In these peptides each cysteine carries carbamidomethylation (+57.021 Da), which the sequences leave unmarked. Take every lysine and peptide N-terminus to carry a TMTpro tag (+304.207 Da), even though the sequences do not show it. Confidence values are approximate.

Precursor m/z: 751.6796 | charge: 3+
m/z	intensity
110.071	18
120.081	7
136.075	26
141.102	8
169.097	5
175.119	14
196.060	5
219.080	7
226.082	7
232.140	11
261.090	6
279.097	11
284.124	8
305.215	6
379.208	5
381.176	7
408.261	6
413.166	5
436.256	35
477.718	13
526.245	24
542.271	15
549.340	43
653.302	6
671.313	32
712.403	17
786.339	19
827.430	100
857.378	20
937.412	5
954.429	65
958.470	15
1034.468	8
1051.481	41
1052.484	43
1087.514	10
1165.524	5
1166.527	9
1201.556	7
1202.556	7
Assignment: MLYDMENPPADEYFGR at M+1
Estimated confidence: fair
Alternative assignments: MLYDMEN(+0.98)PPADEYFGR [speculative]
Source protein: Lipoma-preferred partner (LPP, Q93052)
Neutral mass: 2252.017 Da (M+1 peak)
Peak labels, assuming the first: 120.08 is Imm-F, 136.08 is Imm-Y, 141.10 is PA-CO internal, 169.10 is PA internal, 175.12 is y1, 232.14 is y2, 261.09 is ME internal, 279.10 is YD internal, 284.12 is PAD internal, 305.22 is tag ion, 379.21 is y3, 381.18 is PPAD internal, 408.26 is a1, 413.17 is PADE internal, 436.26 is b1, 477.72 is y8 2+, 526.25 is y9 2+, 542.27 is y4, 549.34 is b2, 653.30 is y5-H2O, 671.31 is y5, 712.40 is b3, 786.34 is y6, 827.43 is b4, 857.38 is y7, 937.41 is y8-NH3, 954.43 is y8, 958.47 is b5, 1051.48 is y9, 1052.48 is y9 isotope, 1087.51 is b6, 1165.52 is y10, 1166.53 is y10 isotope, 1201.56 is b7, 1202.56 is b7 isotope

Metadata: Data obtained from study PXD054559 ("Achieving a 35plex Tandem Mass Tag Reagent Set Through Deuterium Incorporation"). The sample was obtained from Homo sapiens. Experimental condition: material: cells. Digestion of the proteins employed trypsin. Peptide fragmentation: HCD.